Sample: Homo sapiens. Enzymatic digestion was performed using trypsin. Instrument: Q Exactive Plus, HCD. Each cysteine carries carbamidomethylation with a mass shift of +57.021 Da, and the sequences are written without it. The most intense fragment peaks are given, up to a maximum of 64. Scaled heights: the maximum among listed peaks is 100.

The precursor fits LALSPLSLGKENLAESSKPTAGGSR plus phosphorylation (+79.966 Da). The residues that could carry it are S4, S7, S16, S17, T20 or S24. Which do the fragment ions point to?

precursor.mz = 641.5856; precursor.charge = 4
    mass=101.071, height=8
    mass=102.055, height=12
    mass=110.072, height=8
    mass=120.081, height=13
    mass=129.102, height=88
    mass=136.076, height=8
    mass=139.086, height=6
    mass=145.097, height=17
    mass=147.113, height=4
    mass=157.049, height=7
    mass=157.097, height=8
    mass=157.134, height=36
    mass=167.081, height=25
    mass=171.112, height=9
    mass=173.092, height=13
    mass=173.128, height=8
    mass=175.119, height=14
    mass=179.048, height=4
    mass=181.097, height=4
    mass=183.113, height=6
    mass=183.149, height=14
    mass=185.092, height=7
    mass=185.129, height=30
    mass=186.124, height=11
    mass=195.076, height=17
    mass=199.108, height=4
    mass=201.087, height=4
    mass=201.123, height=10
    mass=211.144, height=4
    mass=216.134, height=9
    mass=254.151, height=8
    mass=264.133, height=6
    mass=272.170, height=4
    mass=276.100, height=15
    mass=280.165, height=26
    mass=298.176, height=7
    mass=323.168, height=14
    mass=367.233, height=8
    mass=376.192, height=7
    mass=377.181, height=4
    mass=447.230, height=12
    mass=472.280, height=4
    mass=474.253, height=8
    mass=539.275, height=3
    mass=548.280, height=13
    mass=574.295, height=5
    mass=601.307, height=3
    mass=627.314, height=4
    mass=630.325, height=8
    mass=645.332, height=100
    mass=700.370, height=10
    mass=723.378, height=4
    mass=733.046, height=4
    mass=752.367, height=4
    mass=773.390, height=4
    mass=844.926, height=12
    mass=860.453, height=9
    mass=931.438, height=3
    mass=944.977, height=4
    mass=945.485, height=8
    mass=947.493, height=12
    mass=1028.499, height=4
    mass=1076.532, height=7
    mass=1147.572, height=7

A modification at S4 accounts for y19^3 at 630.325 and y19^2 at 944.977, whereas one at S7 does not. Ion(s) y21^3 at 700.370, y17^2 at 844.926 and y10 at 947.493: match for S4, no match for S16. With the modification on S4 there is a fit to y21^3 at 700.370, y17^2 at 844.926 and y10 at 947.493; with it on S17 there is not. It is on S4, making the peptide LALS[Phospho]PLSLGKENLAESSKPTAGGSR.

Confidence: probable
Assignments: [(102.055, "immonium E"), (145.097, "TA-CO internal"), (157.134, "a2"), (171.112, "LG internal"), (173.092, "TA internal"), (173.128, "LS-CO internal"), (175.119, "y1"), (181.097, "PT-H2O internal"), (183.113, "LS-H2O internal"), (183.149, "PL-CO internal"), (185.129, "b2"), (186.124, "GK internal"), (199.108, "PT internal"), (201.087, "AE internal"), (201.123, "LS internal"), (211.144, "PL internal"), (216.134, "SK internal"), (280.165, "PLS-H2O internal"), (298.176, "PLS internal"), (323.168, "y7^2"), (367.233, "b4-H3PO4"), (376.192, "y4"), (447.230, "y5"), (474.253, "y10^2"), (548.280, "y6"), (574.295, "y12^2"), (601.307, "y18^3"), (627.314, "y7-H2O"), (630.325, "y19^3"), (645.332, "y7"), (700.370, "y21^3"), (752.367, "y15^2"), (844.926, "y17^2"), (860.453, "y9"), (944.977, "y19^2"), (945.485, "y19^2 M+1"), (947.493, "y10"), (1076.532, "y11"), (1147.572, "y12")]